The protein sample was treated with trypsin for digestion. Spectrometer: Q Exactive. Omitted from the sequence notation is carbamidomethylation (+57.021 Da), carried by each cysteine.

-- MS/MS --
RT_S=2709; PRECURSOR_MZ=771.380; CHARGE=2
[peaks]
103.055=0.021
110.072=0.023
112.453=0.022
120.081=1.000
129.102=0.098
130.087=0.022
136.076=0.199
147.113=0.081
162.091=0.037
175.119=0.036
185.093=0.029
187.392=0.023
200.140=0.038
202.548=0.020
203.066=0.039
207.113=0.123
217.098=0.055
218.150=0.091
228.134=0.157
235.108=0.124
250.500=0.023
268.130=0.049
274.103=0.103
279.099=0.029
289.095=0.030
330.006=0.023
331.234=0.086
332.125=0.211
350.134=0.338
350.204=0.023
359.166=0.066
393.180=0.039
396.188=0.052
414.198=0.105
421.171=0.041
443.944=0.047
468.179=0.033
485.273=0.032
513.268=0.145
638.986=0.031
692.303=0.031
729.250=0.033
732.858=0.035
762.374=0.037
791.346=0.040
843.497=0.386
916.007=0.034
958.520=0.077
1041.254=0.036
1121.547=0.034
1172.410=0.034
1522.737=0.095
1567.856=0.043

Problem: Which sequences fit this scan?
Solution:
1. FSDAYDPSTGAVIAK - confident

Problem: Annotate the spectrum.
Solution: F immonium at 120.081 | y1-18 at 129.102 | y1-17 at 130.087 | Y immonium at 136.076 | y1 at 147.113 | internal-PS at 185.093 | y2-18 at 200.140 | internal-SD at 203.066 | a2 at 207.113 | b2-18 at 217.098 | y2 at 218.150 | internal-GAV at 228.134 | b2 at 235.108 | internal-SDA at 274.103 | internal-YD at 279.099 | y3 at 331.234 | b3-18 at 332.125 | b3 at 350.134 | a4 at 393.180 | internal-PSTGA at 414.198 | b4 at 421.171 | internal-PSTGAV at 513.268 | precursor-18^2 at 762.374 | y9 at 843.497 | y10 at 958.520

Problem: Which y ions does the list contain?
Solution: y1, y2, y3, y9 and y10.

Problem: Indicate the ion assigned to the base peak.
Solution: m/z 120.081, ion F immonium, the immonium ion of phenylalanine.

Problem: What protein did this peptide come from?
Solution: CoA-acylating methylmalonate-semialdehyde dehydrogenase (iolA, A0A0B7GY41, Treponema phagedenis), residues 23 to 37.